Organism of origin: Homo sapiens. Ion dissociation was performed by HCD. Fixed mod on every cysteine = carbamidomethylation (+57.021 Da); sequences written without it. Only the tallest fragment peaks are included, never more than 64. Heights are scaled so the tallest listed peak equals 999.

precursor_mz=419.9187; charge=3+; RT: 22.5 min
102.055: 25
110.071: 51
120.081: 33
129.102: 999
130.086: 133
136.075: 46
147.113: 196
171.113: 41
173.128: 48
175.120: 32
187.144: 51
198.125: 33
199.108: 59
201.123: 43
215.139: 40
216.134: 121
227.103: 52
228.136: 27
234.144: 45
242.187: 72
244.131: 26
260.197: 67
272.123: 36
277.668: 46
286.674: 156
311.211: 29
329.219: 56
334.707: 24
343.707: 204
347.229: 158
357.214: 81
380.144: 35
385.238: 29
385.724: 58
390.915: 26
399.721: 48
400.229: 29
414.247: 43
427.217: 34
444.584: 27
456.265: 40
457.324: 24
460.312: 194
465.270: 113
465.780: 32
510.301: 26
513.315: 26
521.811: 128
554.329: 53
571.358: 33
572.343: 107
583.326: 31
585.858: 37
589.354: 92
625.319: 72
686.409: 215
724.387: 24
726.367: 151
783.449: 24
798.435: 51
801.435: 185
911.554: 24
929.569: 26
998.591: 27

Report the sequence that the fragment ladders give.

The precursor ion (m/z 419.9187, charge 3+) has a neutral mass of 1256.734 Da.

Starting from water plus a proton (19.018), the y series reads from the C-terminus:
y1 147.113: +128.095 = K
y2 260.197: +113.084 = L/I
y3 347.229: +87.032 = S
y4 460.312: +113.083 = L/I
y5 589.354: +129.042 = E
y6 686.409: +97.055 = P
y7 801.435: +115.026 = D
Beyond the last y ion, up to the whole peptide (MH+): 456.31 = a gap (residues unknown)

b series read N-terminus first; origin at a proton (1.007):
b2 216.134: +215.127 = a gap consistent with K + S
b3 329.219: +113.085 = L/I
b5 572.343: +243.124 = a gap consistent with D + K, or R + S
b7 798.435: +226.092 = a gap consistent with E + P

Between the cleavages of b 329.219 and y 801.435, by the precursor mass: 128.09 = K

Putting the steps together: [215.127 Da]LKDPELSLK. This is not a full sequence. Read L as L or I.

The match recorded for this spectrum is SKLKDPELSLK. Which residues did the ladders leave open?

SK accounts for the 215.127 gap (calc. 215.127).
Its calculated mass is 1256.734 Da, and the precursor gives 1256.734.

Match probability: 99%
Peak assignments: y1-H2O+ = 129.10, y6+ = 686.41, y6++ = 343.71, y1+ = 147.11, y4+ = 460.31, y7+ = 801.44, y3+ = 347.23, b5++ = 286.67, y1-NH3+ = 130.09, y9++ = 521.81, b2+ = 216.13, y8++ = 465.27, b5+ = 572.34, y5+ = 589.35, internal LKD = 357.21, y2-H2O+ = 242.19, y2+ = 260.20, b2-NH3+ = 199.11, b3+ = 329.22, b5-H2O+ = 554.33, internal PE = 227.10, b7+ = 798.44, internal LS-CO = 173.13, b7++ = 399.72, b5-H2O++ = 277.67, internal LS = 201.12, prec-NH3+++ = 414.25, b8++ = 456.27, y10++ = 585.86, internal PELS = 427.22, b2-H2O+ = 198.13, b3-H2O+ = 311.21, internal KD = 244.13, E immonium = 102.06